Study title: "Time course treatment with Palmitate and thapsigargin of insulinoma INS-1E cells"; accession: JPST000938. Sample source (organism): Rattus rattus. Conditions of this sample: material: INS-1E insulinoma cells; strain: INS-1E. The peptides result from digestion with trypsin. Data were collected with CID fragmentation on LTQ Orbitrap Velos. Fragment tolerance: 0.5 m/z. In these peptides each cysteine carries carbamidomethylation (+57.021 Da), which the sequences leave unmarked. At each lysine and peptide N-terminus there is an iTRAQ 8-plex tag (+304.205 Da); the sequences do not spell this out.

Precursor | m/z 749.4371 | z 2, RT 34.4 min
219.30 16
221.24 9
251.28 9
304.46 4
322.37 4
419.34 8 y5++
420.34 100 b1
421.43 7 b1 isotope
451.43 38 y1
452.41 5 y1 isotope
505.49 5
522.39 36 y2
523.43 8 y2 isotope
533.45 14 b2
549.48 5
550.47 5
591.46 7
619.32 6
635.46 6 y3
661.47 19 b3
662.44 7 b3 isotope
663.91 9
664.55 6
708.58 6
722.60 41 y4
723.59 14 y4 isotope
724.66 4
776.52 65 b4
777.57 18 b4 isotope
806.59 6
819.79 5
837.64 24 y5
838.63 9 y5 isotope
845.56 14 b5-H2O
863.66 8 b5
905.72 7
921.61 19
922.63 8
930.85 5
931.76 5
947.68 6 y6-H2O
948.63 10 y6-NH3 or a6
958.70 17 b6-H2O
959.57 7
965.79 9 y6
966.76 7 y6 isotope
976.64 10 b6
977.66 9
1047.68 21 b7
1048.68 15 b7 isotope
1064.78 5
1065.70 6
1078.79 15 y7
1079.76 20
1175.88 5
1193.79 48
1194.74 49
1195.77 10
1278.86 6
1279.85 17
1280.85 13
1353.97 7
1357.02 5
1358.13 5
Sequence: DIQDSIAK, very high, 99%
Modified residues: only the fixed ones | Molecular formula: C51[13C]14H112N16[15N]2O21 | Calculated mass: 1496.8660 Da | Residues the ladder does not order: none